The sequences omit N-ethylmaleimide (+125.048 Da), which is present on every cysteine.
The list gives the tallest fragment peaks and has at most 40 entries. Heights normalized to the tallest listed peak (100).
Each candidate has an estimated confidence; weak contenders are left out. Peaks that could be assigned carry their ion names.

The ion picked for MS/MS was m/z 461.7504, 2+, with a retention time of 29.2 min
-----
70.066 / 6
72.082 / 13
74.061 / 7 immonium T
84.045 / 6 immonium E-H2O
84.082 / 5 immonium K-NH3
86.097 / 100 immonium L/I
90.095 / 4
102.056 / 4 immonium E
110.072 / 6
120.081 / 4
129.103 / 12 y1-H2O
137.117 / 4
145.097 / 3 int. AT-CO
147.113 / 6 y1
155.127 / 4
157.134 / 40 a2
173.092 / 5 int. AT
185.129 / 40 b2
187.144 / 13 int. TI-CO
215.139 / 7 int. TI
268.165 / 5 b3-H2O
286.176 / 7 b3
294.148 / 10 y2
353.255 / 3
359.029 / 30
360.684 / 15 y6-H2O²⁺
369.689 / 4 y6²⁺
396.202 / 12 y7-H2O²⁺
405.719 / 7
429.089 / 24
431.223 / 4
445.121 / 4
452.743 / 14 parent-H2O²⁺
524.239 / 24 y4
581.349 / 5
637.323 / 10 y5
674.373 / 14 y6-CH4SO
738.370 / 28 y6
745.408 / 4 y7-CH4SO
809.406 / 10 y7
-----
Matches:
* LATITEM[Oxidation]K [very strong]
Modified residues: oxidation on M7
Precursor mass error: +2.3 ppm
From protein: WD repeat-containing protein 26 homolog (CG7611, Q7K0L4)
Protein positions: 164-171
Taxon: Drosophila melanogaster
Neutral mass: 921.486 Da
Order taken from the database: T5-E6

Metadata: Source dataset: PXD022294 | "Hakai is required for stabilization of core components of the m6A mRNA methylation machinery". Organism of origin: Drosophila melanogaster. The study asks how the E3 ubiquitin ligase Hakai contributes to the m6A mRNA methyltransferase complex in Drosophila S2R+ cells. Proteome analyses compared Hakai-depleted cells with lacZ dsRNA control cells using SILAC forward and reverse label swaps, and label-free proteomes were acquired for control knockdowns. Sample details: strain: S2R+; material: cells; silac mix: Hakai knockdown (heavy) vs lacZ control knockdown (light), forward. The peptides result from digestion with trypsin. Instrument = Q Exactive Plus; fragmentation = HCD.